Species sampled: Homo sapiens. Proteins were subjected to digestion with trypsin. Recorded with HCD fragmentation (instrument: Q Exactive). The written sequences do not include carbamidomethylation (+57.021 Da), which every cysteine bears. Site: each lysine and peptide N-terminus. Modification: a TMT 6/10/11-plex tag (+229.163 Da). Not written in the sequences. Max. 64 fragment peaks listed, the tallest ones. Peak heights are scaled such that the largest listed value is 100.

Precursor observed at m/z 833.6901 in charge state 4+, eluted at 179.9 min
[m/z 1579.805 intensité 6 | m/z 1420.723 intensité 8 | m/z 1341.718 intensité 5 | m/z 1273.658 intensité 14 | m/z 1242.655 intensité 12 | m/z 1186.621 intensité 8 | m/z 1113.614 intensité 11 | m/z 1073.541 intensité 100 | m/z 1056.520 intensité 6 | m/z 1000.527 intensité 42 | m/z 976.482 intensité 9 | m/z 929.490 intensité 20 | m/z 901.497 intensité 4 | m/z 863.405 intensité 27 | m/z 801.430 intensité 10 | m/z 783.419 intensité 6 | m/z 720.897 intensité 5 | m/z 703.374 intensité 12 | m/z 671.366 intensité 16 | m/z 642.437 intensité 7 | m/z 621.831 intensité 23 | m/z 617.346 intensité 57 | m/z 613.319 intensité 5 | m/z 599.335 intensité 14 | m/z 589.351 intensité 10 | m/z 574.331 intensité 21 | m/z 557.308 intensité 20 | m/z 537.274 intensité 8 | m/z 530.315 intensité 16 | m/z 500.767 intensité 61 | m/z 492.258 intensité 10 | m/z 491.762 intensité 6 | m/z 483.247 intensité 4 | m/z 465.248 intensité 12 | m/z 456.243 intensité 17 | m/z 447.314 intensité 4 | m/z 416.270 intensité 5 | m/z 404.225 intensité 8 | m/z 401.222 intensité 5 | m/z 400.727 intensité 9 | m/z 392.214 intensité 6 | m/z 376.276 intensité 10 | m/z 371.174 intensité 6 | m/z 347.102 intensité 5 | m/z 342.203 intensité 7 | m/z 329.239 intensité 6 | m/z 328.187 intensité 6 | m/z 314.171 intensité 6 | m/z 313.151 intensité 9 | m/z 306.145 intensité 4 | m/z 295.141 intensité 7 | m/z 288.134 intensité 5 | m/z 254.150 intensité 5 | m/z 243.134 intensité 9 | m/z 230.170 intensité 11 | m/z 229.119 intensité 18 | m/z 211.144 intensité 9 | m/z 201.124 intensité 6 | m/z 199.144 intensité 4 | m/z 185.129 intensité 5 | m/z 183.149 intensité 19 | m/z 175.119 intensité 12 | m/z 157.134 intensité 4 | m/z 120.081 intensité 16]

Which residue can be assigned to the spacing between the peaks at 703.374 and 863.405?
Measured gap 160.031 versus residue mass 160.031: a match to cysteine (C) with carbamidomethylation.

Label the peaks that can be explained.
175.12 y1, 404.23 y3, 574.33 y5, 703.37 y6, 863.41 y7, 976.48 y8, 1073.54 y9, 537.27 y9^2+, 1186.62 y10, 1273.66 y11, 1420.72 y12, 329.24 b1, 416.27 b2, 530.32 b3, 617.35 b4, 801.43 b6, 929.49 b7, 1000.53 b8, 1113.61 b9, 1242.66 b10, 1341.72 b11, 557.31 y5-NH3, 1056.52 y9-NH3, 599.34 b4-H2O, 783.42 b6-H2O, 589.35 a4, 901.50 a7, 157.13 int(AI-CO), 183.15 int(LP-CO), 185.13 int(AI), 199.14 int(VV), 201.12 int(SL), 211.14 int(LP), 229.12 int(EV), 243.13 int(IE), 288.13 int(SAF-H2O), 295.14 int(PSQ-H2O), 306.15 int(SAF), 313.15 int(PSQ), 314.17 int(AIE), 328.19 int(EVV), 342.20 int(IEV), 347.10 int(CEG), 371.17 int(PIC), 120.08 Imm-F, 230.17 intact tag

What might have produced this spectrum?
1. VSNSPSQAIEVVELASAFSLPICEGLTQR | near certain, 99%

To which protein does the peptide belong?
Small ribosomal subunit protein mS39 (PTCD3, Q96EY7), residues 620 to 648.

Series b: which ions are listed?
b1, b2, b3, b4, b6, b7, b8, b9, b10 and b11.

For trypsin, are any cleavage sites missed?
Zero.

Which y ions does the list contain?
y1, y3, y5, y6, y7, y8, y9, y10, y11 and y12.